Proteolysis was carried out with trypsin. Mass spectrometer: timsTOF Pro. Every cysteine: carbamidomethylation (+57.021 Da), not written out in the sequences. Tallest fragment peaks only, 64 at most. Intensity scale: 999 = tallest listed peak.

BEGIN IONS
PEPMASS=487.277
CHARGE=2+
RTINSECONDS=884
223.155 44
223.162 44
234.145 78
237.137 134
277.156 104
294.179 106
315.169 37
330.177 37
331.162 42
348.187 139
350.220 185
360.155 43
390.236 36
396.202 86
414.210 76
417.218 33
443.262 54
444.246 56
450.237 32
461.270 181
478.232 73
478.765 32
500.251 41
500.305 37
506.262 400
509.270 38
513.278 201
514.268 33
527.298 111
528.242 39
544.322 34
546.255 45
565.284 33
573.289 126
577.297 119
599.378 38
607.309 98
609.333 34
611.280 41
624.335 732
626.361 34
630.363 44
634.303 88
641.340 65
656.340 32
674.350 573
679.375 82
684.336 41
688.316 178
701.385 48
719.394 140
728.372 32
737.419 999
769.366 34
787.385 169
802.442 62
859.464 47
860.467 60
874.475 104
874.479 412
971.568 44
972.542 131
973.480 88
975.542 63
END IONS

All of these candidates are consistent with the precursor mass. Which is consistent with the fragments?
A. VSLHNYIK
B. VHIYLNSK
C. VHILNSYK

Select B (VHIYLNSK). Matched b and y ions per candidate: 2 for A, 10 for B and 5 for C.

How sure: 99%
Peak labels: {"234.145": "y2+", "237.137": "b2+", "277.156": "internal IY", "330.177": "y3-H2O+", "331.162": "y3-NH3+", "348.187": "y3+", "350.220": "b3+", "390.236": "internal IYL", "414.210": "internal HIY", "443.262": "y4-H2O+", "444.246": "y4-NH3+", "461.270": "y4+", "478.232": "internal YLNS", "478.765": "prec-NH3++", "513.278": "b4+", "527.298": "internal HIYL", "607.309": "y5-NH3+", "624.335": "y5+", "626.361": "b5+", "737.419": "y6+", "874.479": "y7+"}
Further peaks fit a co-eluting peptide: IGKPAPDFK, charge 2, m/z 486.78; its peaks: y2+ 294.179, y4+ 506.262, y5+ 577.297, y6+ 674.350, b7+ 679.375, y7+ 802.442, y8+ 859.464